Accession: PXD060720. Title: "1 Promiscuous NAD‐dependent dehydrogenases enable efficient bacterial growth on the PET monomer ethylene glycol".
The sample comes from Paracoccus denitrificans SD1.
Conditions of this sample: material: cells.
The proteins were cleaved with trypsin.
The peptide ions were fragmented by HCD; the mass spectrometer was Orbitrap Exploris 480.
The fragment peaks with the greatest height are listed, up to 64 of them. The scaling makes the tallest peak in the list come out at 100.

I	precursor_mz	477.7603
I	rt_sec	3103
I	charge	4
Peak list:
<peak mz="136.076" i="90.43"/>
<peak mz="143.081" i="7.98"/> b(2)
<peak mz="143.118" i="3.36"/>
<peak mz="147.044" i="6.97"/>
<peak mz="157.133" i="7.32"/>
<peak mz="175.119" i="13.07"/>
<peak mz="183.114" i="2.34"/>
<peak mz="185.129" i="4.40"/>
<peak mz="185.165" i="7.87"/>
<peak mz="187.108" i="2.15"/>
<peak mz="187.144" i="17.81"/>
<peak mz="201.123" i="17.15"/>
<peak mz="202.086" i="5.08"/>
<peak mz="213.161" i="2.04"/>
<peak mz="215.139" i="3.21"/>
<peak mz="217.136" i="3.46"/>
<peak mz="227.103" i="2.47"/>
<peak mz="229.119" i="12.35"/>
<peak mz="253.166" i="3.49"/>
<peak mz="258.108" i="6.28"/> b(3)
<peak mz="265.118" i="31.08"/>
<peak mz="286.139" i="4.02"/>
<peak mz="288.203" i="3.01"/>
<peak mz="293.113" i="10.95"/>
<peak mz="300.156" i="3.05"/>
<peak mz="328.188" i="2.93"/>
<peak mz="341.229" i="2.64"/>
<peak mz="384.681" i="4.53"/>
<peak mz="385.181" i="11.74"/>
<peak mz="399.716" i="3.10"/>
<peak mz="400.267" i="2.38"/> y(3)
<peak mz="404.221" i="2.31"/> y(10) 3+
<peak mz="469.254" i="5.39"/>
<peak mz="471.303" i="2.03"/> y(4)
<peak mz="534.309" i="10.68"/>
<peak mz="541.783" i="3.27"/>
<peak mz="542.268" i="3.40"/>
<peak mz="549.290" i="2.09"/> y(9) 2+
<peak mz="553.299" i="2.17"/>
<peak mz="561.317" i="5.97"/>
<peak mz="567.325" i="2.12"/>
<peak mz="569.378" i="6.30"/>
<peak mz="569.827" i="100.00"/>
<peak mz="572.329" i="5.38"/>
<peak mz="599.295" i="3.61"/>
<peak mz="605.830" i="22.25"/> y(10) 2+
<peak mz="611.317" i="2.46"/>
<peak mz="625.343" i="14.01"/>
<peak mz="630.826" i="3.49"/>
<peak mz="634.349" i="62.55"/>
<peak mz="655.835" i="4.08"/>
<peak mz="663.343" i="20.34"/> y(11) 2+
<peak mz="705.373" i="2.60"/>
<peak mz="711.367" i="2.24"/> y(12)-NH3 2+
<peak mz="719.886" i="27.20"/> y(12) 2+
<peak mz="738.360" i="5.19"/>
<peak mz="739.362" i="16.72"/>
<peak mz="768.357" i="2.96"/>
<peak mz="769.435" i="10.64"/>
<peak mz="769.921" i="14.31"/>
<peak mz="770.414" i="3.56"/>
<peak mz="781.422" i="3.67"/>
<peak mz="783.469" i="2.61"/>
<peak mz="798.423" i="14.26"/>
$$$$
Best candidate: AADLVIDLRPEDEAPRK (confidence 99%)
Modified residues: none; Error: +0.4 ppm; Matched intensity: 14%; Cleavages seen: 8 of 16; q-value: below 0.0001; Source protein: UBA/THIF-type NAD/FAD binding protein (Pden_0037, A1AY10)